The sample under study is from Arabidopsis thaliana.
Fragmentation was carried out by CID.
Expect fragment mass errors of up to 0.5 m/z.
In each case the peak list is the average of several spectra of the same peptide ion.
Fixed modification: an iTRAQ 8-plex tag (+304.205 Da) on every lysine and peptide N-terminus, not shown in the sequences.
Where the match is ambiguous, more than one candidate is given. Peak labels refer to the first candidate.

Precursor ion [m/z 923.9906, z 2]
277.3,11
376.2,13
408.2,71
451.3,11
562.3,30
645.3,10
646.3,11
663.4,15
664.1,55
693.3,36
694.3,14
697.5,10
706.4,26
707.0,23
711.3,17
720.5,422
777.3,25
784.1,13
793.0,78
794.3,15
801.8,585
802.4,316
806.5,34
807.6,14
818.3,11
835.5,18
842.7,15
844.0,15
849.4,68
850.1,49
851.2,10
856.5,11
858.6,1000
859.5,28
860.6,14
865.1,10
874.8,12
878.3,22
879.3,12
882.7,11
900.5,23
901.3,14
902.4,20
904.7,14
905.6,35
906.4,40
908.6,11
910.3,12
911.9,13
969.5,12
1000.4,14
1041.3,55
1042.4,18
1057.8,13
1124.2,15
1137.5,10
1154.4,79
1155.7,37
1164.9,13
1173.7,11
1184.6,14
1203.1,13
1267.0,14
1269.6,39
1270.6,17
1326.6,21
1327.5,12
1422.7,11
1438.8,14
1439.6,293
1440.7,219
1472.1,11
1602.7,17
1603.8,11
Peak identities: y3 +YLL 408.2; y6 +DGI 693.3; y7 +L 806.5; b3 +AGE 562.3; b5 +TN 777.3; b6 +T 878.3; b7 +Y 1041.3; b8 +L 1154.4; b9 +D 1269.6; b10 +G 1326.6; b11 +I 1439.6; y6 isotope 694.3; y7 isotope 807.6; b6 isotope 879.3; b7 isotope 1042.4; b9 isotope 1270.6; b10 isotope 1327.5; b11 isotope 1440.7
Peptide call: AGETNTYLDGIYLL
Certainty: highly likely, 90%
PTMs: only the fixed ones; Elemental formula: C77[13C]7H131N18[15N]O27; Theoretical neutral mass: 1845.9667 Da; Intensity explained: 23%; Bond coverage: 8 of 13; Protein match: Small ribosomal subunit protein bS6c (RPS6, Q8VY91); Species: Arabidopsis thaliana; Residues the ladder does not order: A1-E3, T4-N5, Y12-L14